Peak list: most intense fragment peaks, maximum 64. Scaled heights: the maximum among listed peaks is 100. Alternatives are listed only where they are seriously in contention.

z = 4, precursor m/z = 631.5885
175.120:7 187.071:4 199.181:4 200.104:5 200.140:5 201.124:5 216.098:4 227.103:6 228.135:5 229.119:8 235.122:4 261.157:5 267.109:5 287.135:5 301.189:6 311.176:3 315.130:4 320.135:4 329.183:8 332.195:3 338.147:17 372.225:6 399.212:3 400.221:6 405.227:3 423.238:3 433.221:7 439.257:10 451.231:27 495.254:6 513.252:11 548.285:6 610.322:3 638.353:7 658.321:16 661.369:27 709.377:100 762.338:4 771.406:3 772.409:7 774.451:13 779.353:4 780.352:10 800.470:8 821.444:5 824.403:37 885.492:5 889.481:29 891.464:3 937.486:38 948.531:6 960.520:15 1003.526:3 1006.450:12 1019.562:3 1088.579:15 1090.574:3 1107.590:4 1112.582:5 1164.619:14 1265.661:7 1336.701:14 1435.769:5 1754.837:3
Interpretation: EHAIPLLDAQVATGGIIDPVNSHR
P(correct): 0.95
PTMs: none | Theoretical neutral mass: 2522.3241 Da | Precursor mass error: +0.3 ppm | Backbone bonds with an ion: 19 of 23 | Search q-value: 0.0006 | Protein match: Plectin (pleca, A0A8M9P1W1) | Position in protein: 3663-3686 | Species: Danio rerio
Peak identities:
y1	175.12
internal DA	187.07
internal AQ	200.10
internal QV-28	200.14
internal LD-28	201.12
internal TGG	216.10
internal QV	228.14
internal LD	229.12
b2	267.11
internal ATGG	287.14
internal DAQ	315.13
b3-18	320.14
internal VATG	329.18
b3	338.15
y3	399.21
internal QVAT	400.22
a4	423.24
b4-18	433.22
internal PLLD	439.26
b4	451.23
y4	513.25
b5	548.29
internal PLLDAQ	638.35
b6	661.37
y6	709.38
b7	774.45
y7	824.40
b8	889.48
y8	937.49
b9	960.52
b10	1088.58
y10-17	1090.57
y10	1107.59
y11	1164.62
y12	1265.66
y13	1336.70
y14	1435.77

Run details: Sample origin: Danio rerio. Experimental condition: material: regenerating mandible tissue. Proteolytic enzyme: trypsin. The spectra were recorded on Q Exactive HF. Peaks come from MaxQuant's processed lists, in which most multiply charged fragments are given as 1+.